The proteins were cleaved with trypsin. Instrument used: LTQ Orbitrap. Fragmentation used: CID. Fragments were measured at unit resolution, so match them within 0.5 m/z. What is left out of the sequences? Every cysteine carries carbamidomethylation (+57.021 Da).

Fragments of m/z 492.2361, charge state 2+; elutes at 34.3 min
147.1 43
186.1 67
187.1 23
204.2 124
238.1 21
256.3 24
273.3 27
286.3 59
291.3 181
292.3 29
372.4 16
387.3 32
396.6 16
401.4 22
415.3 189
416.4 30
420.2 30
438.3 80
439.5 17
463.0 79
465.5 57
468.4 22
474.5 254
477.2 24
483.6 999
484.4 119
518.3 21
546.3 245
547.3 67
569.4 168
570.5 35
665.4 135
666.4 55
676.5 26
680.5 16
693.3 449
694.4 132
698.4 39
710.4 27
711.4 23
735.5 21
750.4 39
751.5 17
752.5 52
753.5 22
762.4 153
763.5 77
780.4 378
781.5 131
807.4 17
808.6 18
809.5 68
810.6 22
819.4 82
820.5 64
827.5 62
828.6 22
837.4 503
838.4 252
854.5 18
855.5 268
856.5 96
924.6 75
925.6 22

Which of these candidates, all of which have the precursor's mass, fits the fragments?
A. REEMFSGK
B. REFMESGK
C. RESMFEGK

A, peptide REEMFSGK. b and y ions matched in the spectrum: 14 for A, 10 for B and 7 for C.

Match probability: 0.99
Peak labels: y1 at 147.1, y2 at 204.2, y3 at 291.3, y4 at 438.3, y5 at 569.4, y6 at 698.4, y7 at 827.5, b2 at 286.3, b3 at 415.3, b4 at 546.3, b5 at 693.3, b6 at 780.4, b7 at 837.4, y2-18 at 186.1, y3-18 at 273.3, y4-18 at 420.2, y6-18 at 680.5, b6-18 at 762.4, b7-18 at 819.4, a3 at 387.3, a4 at 518.3, a5 at 665.4, precursor-18^2+ at 483.6, b3 isotope at 416.4, y4 isotope at 439.5, b4 isotope at 547.3, y5 isotope at 570.5, b5 isotope at 694.4, b6 isotope at 781.5, y7 isotope at 828.6, b7 isotope at 838.4